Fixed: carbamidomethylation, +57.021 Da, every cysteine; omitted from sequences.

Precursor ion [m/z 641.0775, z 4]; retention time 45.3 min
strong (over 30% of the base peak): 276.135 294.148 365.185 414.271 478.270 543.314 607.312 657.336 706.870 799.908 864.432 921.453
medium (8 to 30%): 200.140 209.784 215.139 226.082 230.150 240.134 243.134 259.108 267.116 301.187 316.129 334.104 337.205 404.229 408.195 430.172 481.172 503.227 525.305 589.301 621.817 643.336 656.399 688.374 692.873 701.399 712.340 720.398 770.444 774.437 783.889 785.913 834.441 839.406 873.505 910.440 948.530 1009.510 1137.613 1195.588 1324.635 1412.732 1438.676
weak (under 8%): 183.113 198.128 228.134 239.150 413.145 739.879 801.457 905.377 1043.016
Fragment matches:
  294.148 y2 +M(+15.99)K
  365.185 y3 +A
  478.270 y4 +L
  607.312 y5 +E
  720.398 y6 +L
  834.441 y7 +N
  276.135 b2 +FQ
  404.229 b3 +K
  701.399 b6 +PTV
  621.817 b10 2+
  657.336 b11 2+ +A
  1412.732 b12 +V
  706.870 b12 2+
  799.908 b13 2+ +W
  864.432 b14 2+ +E
  921.453 b15 2+ +N
  230.150 y2-CH4SO
  301.187 y3-CH4SO
  414.271 y4-CH4SO
  543.314 y5-CH4SO
  589.301 y5-H2O
  656.399 y6-CH4SO
  770.444 y7-CH4SO
  783.889 y13-H2O 2+
  259.108 b2-NH3
  200.140 int(NL-CO)
  215.139 int(LE-CO)
  228.134 int(NL)
  243.134 int(LE)
  316.129 int(WE)
  430.172 int(WEN)
Putative peptide: FQKPTVFEQHAVWENLELAM(+15.99)K
Est. probability: 99%
Not ruled out: none close
PTMs: oxidation on M20 | Molecular formula: C118H177N29O33S | Theoretical neutral mass: 2560.2784 Da | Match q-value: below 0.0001 | Source protein: ABC-type transporter, ATPase component: HAAT family (urtD, Q0KCQ2) | Protein positions: 120-140 | Protein's organism: Cupriavidus necator

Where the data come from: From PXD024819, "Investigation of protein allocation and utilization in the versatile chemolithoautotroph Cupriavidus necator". Sample from Cupriavidus necator H16. Sample conditions: strain: H16 (DSM 428); genome: GCA_000009285.2; material: whole cells; setting: chemostat steady state; medium: minimal medium, ammonium limitation (fructose carbon source); dilution rate: 0.25 per hour. Protease used: trypsin. Peptides were fragmented with HCD and the spectra were recorded on Q Exactive HF.